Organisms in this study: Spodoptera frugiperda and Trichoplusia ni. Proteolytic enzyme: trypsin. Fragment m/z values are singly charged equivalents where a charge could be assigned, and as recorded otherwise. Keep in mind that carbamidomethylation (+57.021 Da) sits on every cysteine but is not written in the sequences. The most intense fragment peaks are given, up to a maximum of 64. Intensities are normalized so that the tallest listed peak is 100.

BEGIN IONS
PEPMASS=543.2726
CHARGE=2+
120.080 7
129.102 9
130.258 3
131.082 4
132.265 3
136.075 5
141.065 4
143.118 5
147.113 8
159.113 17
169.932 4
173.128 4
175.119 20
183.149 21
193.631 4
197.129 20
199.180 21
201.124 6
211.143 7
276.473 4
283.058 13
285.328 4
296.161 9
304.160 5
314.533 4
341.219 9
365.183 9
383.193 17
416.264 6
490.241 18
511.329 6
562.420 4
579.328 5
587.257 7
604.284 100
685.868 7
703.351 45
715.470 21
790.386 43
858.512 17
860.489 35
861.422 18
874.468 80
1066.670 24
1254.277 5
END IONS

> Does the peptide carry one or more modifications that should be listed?
Yes. Present: cyclisation to pyroglutamate on the N-terminus.

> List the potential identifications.
#1 (-17.03)-QIASVNWER (high)

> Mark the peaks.
604.284 -> y4+, 703.351 -> y5+, 790.386 -> y6+, 175.119 -> y1+, 197.129 -> a2+, 861.422 -> y7+, 490.241 -> y3+, 383.193 -> b4+, 296.161 -> b3+, 365.183 -> b4-H2O+, 587.257 -> y4-NH3+, 304.160 -> y2+